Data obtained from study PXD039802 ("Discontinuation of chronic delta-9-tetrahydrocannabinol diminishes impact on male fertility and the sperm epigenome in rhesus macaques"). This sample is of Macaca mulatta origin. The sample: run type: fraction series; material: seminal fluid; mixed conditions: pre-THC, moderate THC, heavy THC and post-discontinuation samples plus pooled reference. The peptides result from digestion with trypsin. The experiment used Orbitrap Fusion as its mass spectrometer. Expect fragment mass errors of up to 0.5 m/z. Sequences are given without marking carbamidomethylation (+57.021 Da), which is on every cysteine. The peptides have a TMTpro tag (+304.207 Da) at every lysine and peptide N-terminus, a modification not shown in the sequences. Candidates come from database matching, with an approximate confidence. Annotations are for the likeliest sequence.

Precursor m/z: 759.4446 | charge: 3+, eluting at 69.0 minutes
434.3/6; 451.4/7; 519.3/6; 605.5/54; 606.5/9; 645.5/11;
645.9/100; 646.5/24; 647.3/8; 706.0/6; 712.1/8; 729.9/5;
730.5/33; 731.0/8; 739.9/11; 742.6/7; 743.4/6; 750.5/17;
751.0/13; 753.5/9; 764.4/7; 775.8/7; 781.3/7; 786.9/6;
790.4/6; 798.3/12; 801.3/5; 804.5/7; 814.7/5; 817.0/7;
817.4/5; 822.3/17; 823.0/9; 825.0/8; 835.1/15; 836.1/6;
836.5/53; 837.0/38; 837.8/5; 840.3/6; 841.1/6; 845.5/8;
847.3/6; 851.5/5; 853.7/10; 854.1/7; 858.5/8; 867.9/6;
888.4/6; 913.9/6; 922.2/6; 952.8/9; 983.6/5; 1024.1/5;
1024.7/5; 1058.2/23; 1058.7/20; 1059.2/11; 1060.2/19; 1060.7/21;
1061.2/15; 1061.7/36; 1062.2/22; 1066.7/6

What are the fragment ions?
451.4 [y1 +K], 605.5 [y3 +PG], 822.3 [y8²⁺], 922.2 [y10²⁺ +LS], 983.6 [b5], 836.5 [b8²⁺ +QQK], 753.5 [p-H2O³⁺], 606.5 [y3 iso1]

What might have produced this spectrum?
ELSWYQQKPGK (0.95)

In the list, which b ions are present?
b5 and b8.

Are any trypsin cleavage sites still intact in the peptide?
It has none.

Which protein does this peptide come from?
Ig-like domain-containing protein (A0A5F7ZD63), residues 41 to 51; it is shared, with other genes numbering 1.